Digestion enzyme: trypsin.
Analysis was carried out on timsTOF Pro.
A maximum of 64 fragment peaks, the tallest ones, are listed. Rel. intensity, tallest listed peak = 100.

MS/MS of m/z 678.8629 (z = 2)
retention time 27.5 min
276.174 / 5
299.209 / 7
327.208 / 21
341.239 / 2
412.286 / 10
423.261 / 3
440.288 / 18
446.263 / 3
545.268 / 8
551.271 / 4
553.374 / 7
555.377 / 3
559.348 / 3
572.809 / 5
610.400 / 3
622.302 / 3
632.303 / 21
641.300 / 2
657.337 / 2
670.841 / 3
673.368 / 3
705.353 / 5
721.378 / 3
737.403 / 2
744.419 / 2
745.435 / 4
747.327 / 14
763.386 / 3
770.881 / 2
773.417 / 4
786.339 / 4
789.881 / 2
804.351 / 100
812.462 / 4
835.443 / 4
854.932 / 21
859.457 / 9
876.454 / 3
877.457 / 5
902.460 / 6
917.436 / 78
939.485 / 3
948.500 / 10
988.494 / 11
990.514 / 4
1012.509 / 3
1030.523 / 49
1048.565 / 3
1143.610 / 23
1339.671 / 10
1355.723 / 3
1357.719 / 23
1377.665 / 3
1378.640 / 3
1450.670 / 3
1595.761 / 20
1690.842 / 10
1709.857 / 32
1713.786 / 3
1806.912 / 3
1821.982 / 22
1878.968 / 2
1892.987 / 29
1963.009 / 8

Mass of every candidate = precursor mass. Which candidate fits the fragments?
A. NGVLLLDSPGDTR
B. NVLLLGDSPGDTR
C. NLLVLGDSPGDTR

Answer: B, NVLLLGDSPGDTR.

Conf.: 99%
Peaks accounted for: 804.351 is y8, 917.436 is y9, 1030.523 is y10, 1143.610 is y11, 327.208 is b3, 632.303 is y6, 440.288 is b4, 747.327 is y7, 545.268 is y5, 299.209 is a3, 553.374 is b5, 812.462 is b8, 786.339 is y8-H2O, 610.400 is b6, 1012.509 is y10-H2O, 423.261 is b4-NH3
Probable second peptide in the scan: AAAILGEHNAVEDANLDLAK (3+, m/z 679.02): 446.263 is y4, 559.348 is y5, 859.457 is y8, 877.457 is b9, 948.500 is b10, 988.494 is y9, 1892.987 is y18